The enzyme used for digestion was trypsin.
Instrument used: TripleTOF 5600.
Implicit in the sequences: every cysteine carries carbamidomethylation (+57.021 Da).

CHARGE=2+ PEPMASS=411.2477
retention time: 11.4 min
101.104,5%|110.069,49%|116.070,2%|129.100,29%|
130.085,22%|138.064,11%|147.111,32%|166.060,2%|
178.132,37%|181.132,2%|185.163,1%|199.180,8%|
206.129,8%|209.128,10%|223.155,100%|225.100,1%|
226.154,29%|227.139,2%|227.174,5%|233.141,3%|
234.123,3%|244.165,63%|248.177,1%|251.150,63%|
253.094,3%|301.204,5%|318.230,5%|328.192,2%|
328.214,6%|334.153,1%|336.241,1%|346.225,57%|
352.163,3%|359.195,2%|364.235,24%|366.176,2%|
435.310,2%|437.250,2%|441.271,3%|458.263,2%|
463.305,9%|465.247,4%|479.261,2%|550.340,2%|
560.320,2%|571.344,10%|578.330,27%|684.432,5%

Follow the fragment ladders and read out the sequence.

Precursor m/z = 411.2477, charge = 2+, neutral mass = 820.481 Da.

For the y series, read from the C-terminus and start from water plus a proton (19.018):
y1 147.111: +128.093 = K
y2 244.165: +97.054 = P
y3 359.195: +115.030 = D
y4 458.263: +99.068 = V
y5 571.344: +113.081 = L/I
y6 684.432: +113.088 = L/I
Last y ion to whole peptide (MH+): 137.06 = H

b ladder, starting at 1.007 for a proton, read from the N-terminus:
b2 251.150: +250.143 = a mass that would fit H + L/I
b3 364.235: +113.085 = L/I
b4 463.305: +99.070 = V
b5 578.330: +115.025 = D
Mass difference, last b ion to MH+ minus H2O: 225.15 = a mass that would fit K + P

Record: peptide HIIVDPK, matched; mass 820.481 Da, calculated. Note that the steps do not separate L from I.

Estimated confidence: 99%
Marked peaks:
147.111: y(1)
244.165: y(2)
359.195: y(3)
458.263: y(4)
571.344: y(5)
684.432: y(6)
251.150: b(2)
364.235: b(3)
463.305: b(4)
578.330: b(5)
130.085: y(1)-NH3
226.154: y(2)-H2O
227.139: y(2)-NH3
233.141: b(2)-H2O
346.225: b(3)-H2O
560.320: b(5)-H2O
223.155: a(2)
336.241: a(3)
435.310: a(4)
199.180: internal-II-CO
227.174: internal-II
441.271: internal-IIVD
110.069: imm H